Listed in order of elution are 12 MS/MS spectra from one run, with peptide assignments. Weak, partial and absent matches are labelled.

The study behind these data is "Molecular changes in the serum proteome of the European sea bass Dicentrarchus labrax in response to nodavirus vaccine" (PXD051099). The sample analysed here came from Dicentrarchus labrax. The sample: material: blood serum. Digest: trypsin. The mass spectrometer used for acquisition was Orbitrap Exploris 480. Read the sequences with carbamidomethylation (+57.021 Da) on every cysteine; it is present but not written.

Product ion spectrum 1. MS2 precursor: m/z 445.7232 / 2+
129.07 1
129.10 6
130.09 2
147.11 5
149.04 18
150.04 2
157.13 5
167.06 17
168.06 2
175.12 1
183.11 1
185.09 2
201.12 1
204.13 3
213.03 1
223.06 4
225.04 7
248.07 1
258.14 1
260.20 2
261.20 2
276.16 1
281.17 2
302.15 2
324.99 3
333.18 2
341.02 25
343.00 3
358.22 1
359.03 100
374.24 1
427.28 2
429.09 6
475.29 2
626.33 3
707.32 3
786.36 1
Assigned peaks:
147.11 y1 +K
374.24 y4 +AGV
129.10 y1-H2O
130.09 y1-NH3
201.12 a2
Match: EVQCAGVK, probability 0.90
PTMs: only the fixed ones | Calculated monoisotopic mass: 889.4328 Da | Intensity explained: 6% | Cleavages seen: 2 of 7

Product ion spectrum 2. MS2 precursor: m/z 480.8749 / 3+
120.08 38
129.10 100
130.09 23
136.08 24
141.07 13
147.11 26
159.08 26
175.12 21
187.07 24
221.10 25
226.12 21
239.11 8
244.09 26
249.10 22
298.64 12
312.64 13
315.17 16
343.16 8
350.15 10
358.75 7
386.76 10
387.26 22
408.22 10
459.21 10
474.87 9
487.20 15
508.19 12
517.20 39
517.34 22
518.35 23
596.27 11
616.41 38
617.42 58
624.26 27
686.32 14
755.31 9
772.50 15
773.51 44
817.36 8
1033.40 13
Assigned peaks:
147.11 y1 +K
408.22 y3 +FN
686.32 y5 +YD
817.36 y6 +M
249.10 b2 +(pyro)-QH
350.15 b3 +T
487.20 b4 +H
624.26 b5 +H
312.64 b5 2+
755.31 b6 +M
1033.40 b8 +YD
517.20 b8 2+
129.10 y1-H2O
130.09 y1-NH3
508.19 b8-H2O 2+
221.10 a2
459.21 a4
596.27 a5
474.87 precursor-H2O 3+
120.08 imm. F
136.08 imm. Y
Match: (pyro)-QHTHHMYDFNK, probability 0.99
PTMs: cyclisation to pyroglutamate on the N-terminus | Calculated monoisotopic mass: 1439.6041 Da | Intensity explained: 52% | Cleavages seen: 7 of 10

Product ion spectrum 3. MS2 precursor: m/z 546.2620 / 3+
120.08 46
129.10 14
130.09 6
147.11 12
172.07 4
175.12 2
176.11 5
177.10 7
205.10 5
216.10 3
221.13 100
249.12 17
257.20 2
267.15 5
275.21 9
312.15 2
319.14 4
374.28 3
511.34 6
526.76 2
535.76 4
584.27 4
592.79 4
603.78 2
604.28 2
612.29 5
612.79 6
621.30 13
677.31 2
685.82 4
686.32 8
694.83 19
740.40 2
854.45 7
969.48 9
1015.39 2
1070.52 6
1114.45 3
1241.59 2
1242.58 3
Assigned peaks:
147.11 y1 +K
275.21 y2 +K
374.28 y3 +V
511.34 y4 +H
740.40 y6 +ND
854.45 y7 +N
969.48 y8 +D
1070.52 y9 +T
535.76 y9 2+
592.79 y10 2+ +N
1241.59 y11 +G
621.30 y11 2+
694.83 y12 2+ +F
249.12 b2 +TF
129.10 y1-H2O
130.09 y1-NH3
257.20 y2-H2O
526.76 y9-H2O 2+
584.27 y10-NH3 2+
612.29 y11-H2O 2+
612.79 y11-NH3 2+
685.82 y12-H2O 2+
686.32 y12-NH3 2+
221.13 a2
172.07 int. GN
177.10 int. FG-CO
205.10 int. FG
216.10 int. NT
319.14 int. FGN
120.08 imm. F
Match: TFFGNTDNNDHVKK, probability 0.99
PTMs: none | Calculated monoisotopic mass: 1635.7641 Da | Intensity explained: 92% | Cleavages seen: 11 of 13

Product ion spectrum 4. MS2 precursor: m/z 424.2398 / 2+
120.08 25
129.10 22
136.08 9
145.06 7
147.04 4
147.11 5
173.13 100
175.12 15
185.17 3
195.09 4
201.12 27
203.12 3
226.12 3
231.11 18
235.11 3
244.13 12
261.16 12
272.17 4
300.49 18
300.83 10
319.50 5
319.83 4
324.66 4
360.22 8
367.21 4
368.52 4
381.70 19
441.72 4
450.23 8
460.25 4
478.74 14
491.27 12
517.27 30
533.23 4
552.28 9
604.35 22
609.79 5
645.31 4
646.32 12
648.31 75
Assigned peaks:
147.11 y1 +K
261.16 y2 +N
360.22 y3 +V
491.27 y4 +M
604.35 y5 +L
145.06 b2 +SG
244.13 b3 +V
129.10 y1-H2O
226.12 b3-H2O
Match: SGVLMVNK, probability 0.99
PTMs: none | Calculated monoisotopic mass: 846.4633 Da | Intensity explained: 19% | Cleavages seen: 6 of 7

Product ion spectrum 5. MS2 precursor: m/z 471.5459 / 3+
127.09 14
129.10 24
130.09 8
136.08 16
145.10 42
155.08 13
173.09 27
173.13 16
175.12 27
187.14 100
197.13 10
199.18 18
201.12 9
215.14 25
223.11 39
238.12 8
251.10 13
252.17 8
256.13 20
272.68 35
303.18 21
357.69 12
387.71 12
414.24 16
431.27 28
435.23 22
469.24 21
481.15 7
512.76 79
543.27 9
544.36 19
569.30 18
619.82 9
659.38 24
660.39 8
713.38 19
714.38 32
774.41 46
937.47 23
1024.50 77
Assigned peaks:
175.12 y1 +R
215.14 a2
Match: EIVNMMMHHDR, probability 0.60
Probable second peptide in the scan: ATTISYDDIKQR, charge 3, m/z 470.91; its peaks: b2 173.09, y2 303.18, y3 431.27, y4 544.36, y5 659.38, y6 774.41, y7 937.47, y8 1024.50

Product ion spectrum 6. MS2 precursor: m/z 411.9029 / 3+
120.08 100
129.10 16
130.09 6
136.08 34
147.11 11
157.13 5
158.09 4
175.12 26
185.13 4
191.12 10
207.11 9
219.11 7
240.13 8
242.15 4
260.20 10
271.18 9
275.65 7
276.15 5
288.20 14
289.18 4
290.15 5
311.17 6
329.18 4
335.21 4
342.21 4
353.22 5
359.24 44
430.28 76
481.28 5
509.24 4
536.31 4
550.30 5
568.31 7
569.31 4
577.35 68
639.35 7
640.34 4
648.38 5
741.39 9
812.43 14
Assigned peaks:
175.12 y1 +R
288.20 y2 +L
359.24 y3 +A
430.28 y4 +A
577.35 y5 +F
289.18 y5 2+
648.38 y6 +A
329.18 b6 2+
158.09 y1-NH3
271.18 y2-NH3
342.21 y3-NH3
240.13 b2-H2O
481.28 b4-H2O
568.31 b5-H2O
639.35 b6-H2O
157.13 int. AL-CO
185.13 int. AL
191.12 int. AF-CO
219.11 int. AF
242.15 int. IQ
290.15 int. AFA
120.08 imm. F
Match: EKIQSAFAALR, probability 0.99
PTMs: none | Calculated monoisotopic mass: 1232.6877 Da | Intensity explained: 73% | Cleavages seen: 6 of 10

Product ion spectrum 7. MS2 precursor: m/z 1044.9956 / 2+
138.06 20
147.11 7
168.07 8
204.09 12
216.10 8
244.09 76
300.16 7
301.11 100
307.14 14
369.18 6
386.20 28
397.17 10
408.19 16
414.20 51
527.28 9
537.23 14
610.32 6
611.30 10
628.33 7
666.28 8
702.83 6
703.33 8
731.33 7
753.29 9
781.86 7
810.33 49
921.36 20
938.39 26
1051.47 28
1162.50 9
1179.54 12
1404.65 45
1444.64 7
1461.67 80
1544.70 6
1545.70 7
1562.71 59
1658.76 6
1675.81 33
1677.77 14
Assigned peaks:
147.11 y1 +K
307.14 y2 +C
408.19 y3 +T
537.23 y4 +E
666.28 y5 +E
810.33 y7 +GS
938.39 y8 +Q
1051.47 y9 +L
1179.54 y10 +Q
1404.65 y12 +PQ
702.83 y12 2+
1461.67 y13 +G
731.33 y13 2+
1562.71 y14 +T
781.86 y14 2+
1675.81 y15 +L
244.09 b2 +NE
301.11 b3 +G
414.20 b4 +I
527.28 b5 +L
628.33 b6 +T
921.36 y8-NH3
1162.50 y10-NH3
1444.64 y13-NH3
1544.70 y14-H2O
1545.70 y14-NH3
1658.76 y15-NH3
397.17 b4-NH3
610.32 b6-H2O
611.30 b6-NH3
216.10 a2
386.20 a4
300.16 int. EGI
703.33 y12 2+ 13C
Match: NEGILTGPQQLQGSEETCK, probability 0.99
PTMs: only the fixed ones | Calculated monoisotopic mass: 2087.9793 Da | Intensity explained: 92% | Cleavages seen: 15 of 18

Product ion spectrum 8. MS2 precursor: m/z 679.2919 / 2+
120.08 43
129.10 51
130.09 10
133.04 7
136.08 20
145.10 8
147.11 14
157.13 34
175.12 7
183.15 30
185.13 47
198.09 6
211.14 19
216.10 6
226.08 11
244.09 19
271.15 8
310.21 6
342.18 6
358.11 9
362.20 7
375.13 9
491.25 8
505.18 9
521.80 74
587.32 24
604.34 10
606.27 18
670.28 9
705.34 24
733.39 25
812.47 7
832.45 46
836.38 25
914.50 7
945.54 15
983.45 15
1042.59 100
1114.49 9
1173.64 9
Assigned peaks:
147.11 y1 +K
362.20 y3 +NT
491.25 y4 +E
606.27 y5 +D
705.34 y6 +V
836.38 y7 +M
983.45 y8 +F
1114.49 y9 +M
244.09 b2 +QD
375.13 b3 +M
129.10 y1-H2O
130.09 y1-NH3
226.08 b2-H2O
358.11 b3-NH3
505.18 b4-NH3
216.10 a2
670.28 precursor-H2O 2+
120.08 imm. F
Match: QDMFMVDENTK, probability 0.99
PTMs: none | Calculated monoisotopic mass: 1356.5690 Da | Intensity explained: 37% | Cleavages seen: 8 of 10

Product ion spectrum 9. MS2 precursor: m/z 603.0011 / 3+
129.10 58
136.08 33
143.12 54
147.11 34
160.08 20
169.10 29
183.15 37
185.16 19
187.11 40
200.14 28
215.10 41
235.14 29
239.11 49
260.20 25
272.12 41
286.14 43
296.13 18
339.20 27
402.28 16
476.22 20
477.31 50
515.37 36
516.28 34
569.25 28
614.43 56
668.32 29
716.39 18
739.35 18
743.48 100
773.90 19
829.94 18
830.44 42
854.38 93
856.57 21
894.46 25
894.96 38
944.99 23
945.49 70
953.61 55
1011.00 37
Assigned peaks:
147.11 y1 +K
402.28 y3 +VR
515.37 y4 +I
614.43 y5 +V
743.48 y6 +E
856.57 y7 +L
953.61 y8 +P
477.31 y8 2+
239.11 b2 +TH
296.13 b3 +G
569.25 b5 +IC
668.32 b6 +V
739.35 b7 +A
854.38 b8 +D
476.22 b9 2+ +P
129.10 y1-H2O
286.14 int. VAD
Match: THGICVADPLEVIVRK, probability 0.99
PTMs: only the fixed ones | Calculated monoisotopic mass: 1805.9822 Da | Intensity explained: 49% | Cleavages seen: 12 of 15

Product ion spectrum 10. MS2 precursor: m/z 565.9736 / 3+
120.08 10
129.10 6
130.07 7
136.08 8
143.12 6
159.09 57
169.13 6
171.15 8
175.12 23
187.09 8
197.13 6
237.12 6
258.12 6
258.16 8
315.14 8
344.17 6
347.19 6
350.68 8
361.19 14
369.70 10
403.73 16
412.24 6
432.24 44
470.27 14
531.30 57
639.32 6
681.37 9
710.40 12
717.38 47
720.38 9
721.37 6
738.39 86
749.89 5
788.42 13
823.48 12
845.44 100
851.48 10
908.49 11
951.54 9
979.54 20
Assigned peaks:
175.12 y1 +R
432.24 y3 +AW
531.30 y4 +V
717.38 y5 +W
788.42 y6 +A
845.44 y7 +G
470.27 b4
681.37 b6 +PN
738.39 b7 +G
369.70 b7 2+
851.48 b8 +I
908.49 b9 +G
979.54 b10 +A
344.17 y2-NH3
350.68 y5-NH3 2+
720.38 b7-H2O
171.15 a2
710.40 a7
823.48 a8
951.54 a10
258.12 int. AW
315.14 int. GAW
159.09 imm. W
Match: VVRDPNGIGAWVAWR, probability 0.99
PTMs: none | Calculated monoisotopic mass: 1694.9005 Da | Intensity explained: 82% | Cleavages seen: 9 of 14

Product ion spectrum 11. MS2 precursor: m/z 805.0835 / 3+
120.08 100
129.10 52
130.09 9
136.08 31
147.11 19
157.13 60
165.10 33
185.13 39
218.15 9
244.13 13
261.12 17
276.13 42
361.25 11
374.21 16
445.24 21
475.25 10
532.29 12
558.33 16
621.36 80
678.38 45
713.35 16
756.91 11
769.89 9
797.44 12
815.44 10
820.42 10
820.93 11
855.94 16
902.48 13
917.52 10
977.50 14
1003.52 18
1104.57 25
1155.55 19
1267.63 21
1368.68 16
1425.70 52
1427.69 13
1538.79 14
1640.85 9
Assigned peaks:
147.11 y1 +K
218.15 y2 +A
678.38 y6
815.44 y7 +H
902.48 y8 +S
1003.52 y9 +T
1104.57 y10 +T
1267.63 y11 +Y
1368.68 y12 +T
1425.70 y13 +G
713.35 y13 2+
1538.79 y14 +L
769.89 y14 2+
820.42 y15 2+ +T
855.94 y16 2+ +A
977.50 y19 2+ +SGV
185.13 b2 +AI
129.10 y1-H2O
130.09 y1-NH3
797.44 y7-H2O
157.13 a2
244.13 int. SGV
276.13 int. FQ
120.08 imm. F
136.08 imm. Y
820.93 y15 2+ 13C
Match: AIFQSGVATLGTYTTSHPLSYAK, probability 0.99
PTMs: none | Calculated monoisotopic mass: 2412.2325 Da | Intensity explained: 71% | Cleavages seen: 15 of 22

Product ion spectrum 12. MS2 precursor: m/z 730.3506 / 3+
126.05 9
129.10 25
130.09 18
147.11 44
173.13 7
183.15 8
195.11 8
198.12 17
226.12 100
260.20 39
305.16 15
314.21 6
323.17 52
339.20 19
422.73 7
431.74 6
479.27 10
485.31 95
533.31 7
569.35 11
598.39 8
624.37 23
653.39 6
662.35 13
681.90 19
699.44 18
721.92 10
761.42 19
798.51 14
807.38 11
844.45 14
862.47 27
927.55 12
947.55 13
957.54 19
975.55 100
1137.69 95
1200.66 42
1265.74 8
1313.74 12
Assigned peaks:
147.11 y1 +K
807.38 y15 2+
314.21 b3 +SII
129.10 y1-H2O
130.09 y1-NH3
173.13 a2
Match: SIIMMPIGGFDDGLHSQNEK, probability 0.60